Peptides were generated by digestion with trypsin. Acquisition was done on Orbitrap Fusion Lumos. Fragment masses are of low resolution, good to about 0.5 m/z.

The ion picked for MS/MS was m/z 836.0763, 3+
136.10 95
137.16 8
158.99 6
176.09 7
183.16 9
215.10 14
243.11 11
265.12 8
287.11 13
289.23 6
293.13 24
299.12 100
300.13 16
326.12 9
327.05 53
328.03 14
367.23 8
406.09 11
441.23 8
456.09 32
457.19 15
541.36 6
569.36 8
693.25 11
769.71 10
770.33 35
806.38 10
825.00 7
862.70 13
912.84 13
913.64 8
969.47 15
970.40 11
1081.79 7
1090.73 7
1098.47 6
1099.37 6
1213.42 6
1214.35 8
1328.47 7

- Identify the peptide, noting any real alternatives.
  YYELLTGQPLDDEYINRFEK
Chance of being right: 99%

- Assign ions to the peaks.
  y5	693.25
y6	806.38
y7	969.47
y8	1098.47
y9	1213.42
y10	1328.47
y12²⁺	770.33
y14²⁺	862.70
y15²⁺	912.84
y18²⁺	1090.73
b2	327.05
b3	456.09
y3-NH3	406.09
y13-H2O²⁺	825.00
a2	299.12
y14-H2O³⁺ or b4	569.36
Y immonium	136.10
y7 isotope	970.40

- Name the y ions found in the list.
  y5, y6, y7, y8, y9, y10, y12, y14, y15 and y18.

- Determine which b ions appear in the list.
  b2 and b3.

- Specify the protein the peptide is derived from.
  Uncharacterized protein (SPN3US_0109, G5DEK2), residues 33 to 52.